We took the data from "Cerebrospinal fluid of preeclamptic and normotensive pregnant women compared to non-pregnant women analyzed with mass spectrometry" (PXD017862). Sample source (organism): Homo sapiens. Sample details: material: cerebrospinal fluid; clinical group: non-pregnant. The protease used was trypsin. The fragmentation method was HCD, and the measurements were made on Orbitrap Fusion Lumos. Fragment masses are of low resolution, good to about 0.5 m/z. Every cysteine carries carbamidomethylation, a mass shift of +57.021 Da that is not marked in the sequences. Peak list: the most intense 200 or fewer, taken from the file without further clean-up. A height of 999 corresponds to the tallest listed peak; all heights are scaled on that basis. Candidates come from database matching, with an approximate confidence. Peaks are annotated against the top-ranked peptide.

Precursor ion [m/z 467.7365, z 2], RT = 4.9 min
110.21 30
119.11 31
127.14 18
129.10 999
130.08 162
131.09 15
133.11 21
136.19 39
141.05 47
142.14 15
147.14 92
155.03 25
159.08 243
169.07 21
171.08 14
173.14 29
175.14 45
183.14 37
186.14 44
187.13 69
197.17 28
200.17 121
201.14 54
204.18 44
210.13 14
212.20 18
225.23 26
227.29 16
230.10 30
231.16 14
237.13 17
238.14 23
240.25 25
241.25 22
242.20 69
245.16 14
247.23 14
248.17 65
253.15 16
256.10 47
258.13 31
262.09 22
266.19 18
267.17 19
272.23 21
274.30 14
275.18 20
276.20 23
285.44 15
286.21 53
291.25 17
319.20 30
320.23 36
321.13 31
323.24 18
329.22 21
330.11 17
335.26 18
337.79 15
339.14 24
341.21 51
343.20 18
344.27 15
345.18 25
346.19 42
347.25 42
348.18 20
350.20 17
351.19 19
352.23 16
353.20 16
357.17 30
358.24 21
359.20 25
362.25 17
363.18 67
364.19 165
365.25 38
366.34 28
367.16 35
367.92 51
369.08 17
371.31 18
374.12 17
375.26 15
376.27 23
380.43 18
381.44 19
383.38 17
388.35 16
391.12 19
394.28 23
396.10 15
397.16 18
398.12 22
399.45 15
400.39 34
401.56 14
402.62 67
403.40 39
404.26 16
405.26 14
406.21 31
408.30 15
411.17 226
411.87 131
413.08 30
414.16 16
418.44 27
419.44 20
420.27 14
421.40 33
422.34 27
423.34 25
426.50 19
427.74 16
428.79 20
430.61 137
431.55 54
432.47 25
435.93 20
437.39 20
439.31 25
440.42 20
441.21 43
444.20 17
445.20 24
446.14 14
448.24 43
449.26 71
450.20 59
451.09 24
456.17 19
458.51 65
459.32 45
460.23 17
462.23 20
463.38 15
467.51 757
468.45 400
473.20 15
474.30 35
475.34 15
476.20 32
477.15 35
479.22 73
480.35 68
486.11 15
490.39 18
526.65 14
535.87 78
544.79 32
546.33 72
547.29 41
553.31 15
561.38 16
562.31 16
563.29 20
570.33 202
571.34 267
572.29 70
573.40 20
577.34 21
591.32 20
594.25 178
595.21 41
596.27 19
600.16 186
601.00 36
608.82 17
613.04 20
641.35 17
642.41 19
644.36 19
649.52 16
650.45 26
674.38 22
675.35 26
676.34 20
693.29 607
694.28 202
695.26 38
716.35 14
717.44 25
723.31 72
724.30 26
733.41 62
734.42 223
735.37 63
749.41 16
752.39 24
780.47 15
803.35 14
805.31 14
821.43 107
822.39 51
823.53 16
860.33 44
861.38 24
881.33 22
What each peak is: 129.10 is y1-H2O | 693.29 is y6 | 571.34 is b5 | 411.17 is y7^2+ | 694.28 is y6 isotope | 594.25 is y5 | 364.19 is y3 | 821.43 is y7 | 147.14 is y1 | 479.22 is y4 | 572.29 is b5 isotope | 242.20 is b2 | 341.21 is b3 | 822.39 is y7 isotope | 204.18 is y2 | 346.19 is y3-H2O | 595.21 is y5 isotope | 365.25 is y3 isotope | 225.23 is b2-NH3 | 675.35 is y6-H2O | 439.31 is b4-NH3 | 462.23 is y4-NH3
Proposed peptide: IKVDDCGK
Confidence: 99%
Competing matches: none
Mods: only the fixed ones
Chemical formula: C38H67N11O14S
Theoretical neutral mass: 933.4590 Da
Error: -0.6 ppm
Cleavages seen: 7 of 7
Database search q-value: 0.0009
Source protein: DOMON domain-containing protein FRRS1L (FRRS1L, Q9P0K9)
Protein positions: 95-102
Organism: Homo sapiens
Measured neutral mass: 933.458 Da
Order not fixed by the main ion series: none